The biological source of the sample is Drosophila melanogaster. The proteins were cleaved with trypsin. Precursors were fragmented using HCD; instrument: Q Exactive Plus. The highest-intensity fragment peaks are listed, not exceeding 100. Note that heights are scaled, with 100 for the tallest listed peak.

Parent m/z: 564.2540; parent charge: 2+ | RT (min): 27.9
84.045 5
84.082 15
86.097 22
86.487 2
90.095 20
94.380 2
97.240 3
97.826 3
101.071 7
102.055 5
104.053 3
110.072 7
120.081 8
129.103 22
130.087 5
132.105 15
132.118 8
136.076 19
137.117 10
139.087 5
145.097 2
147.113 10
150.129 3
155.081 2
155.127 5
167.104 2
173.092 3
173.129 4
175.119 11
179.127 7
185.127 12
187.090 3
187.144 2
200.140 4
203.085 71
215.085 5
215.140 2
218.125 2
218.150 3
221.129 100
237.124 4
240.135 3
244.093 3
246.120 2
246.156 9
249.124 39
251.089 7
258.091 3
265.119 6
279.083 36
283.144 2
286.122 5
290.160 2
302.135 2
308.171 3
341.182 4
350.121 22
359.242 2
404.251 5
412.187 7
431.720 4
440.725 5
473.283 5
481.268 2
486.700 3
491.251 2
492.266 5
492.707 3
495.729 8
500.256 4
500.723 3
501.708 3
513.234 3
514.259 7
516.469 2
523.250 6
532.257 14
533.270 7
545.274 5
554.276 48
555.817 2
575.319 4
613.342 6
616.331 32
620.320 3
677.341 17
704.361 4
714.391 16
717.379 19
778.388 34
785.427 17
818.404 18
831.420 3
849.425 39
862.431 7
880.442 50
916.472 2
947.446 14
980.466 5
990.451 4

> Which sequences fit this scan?
1. M[Oxidation]MATGM[Oxidation]NIAR, 90%
2. MM[Oxidation]ATGM[Oxidation]NIAR, 5%
Too few site-determining ions to place the modification firmly.

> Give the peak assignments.
m/z 86.10: immonium L/I
m/z 104.05: immonium M
m/z 175.12: y1
m/z 215.09: b2-CH4SO
m/z 246.16: y2
m/z 251.09: a2
m/z 279.08: b2
m/z 286.12: b3-CH4SO
m/z 350.12: b3
m/z 359.24: y3
m/z 473.28: y4
m/z 532.26: prec-CH4SO++
m/z 613.34: y6-CH4SO
m/z 620.32: y5
m/z 677.34: y6
m/z 714.39: y7-CH4SO
m/z 778.39: y7
m/z 785.43: y8-CH4SO
m/z 831.42: y8-H2O
m/z 849.43: y8
m/z 916.47: y9-CH4SO
m/z 980.47: y9
Probably co-isolated: TFYTPDKEK, 2+, precursor 564.79. Ions: y1 147.11, b2 249.12, y3 404.25, b3 412.19, b4 513.23, y5 616.33, y6 717.38, y7 880.44